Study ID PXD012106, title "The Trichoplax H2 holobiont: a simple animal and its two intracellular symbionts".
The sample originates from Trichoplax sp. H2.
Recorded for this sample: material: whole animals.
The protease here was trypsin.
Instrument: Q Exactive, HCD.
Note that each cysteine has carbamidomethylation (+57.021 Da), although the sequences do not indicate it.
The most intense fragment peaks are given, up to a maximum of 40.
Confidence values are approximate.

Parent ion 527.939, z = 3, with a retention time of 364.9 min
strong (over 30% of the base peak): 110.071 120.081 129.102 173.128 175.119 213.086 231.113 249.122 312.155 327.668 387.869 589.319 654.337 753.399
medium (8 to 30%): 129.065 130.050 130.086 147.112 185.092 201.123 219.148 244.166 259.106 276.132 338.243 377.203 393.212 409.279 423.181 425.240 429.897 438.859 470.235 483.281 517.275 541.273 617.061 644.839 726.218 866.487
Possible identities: {"EFQPDVIVHAAAER": "99%"}
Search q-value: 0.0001; Protein match: Methionine adenosyltransferase 2 subunit beta (TRIADDRAFT_25402, B3RYK5); Residues: 58-71; Measured neutral mass: 1580.795 Da; Stretches of unproven order: E1-Q3, P4-D5, A10-E13
Explained peaks:
110.071,Imm-H
120.081,Imm-F
175.119,y1
185.092,int(PD-28)
213.086,int(PD)
249.122,a2
259.106,b2-18
276.132,int(FQ)
312.155,int(PDV)
327.668,y6^2+
377.203,y7^2+
393.212,y11^3+
425.240,int(PDVI)
483.281,y9^2+
517.275,y5
589.319,y11^2+
644.839,y12-17^2+
654.337,y6
753.399,y7
866.487,y8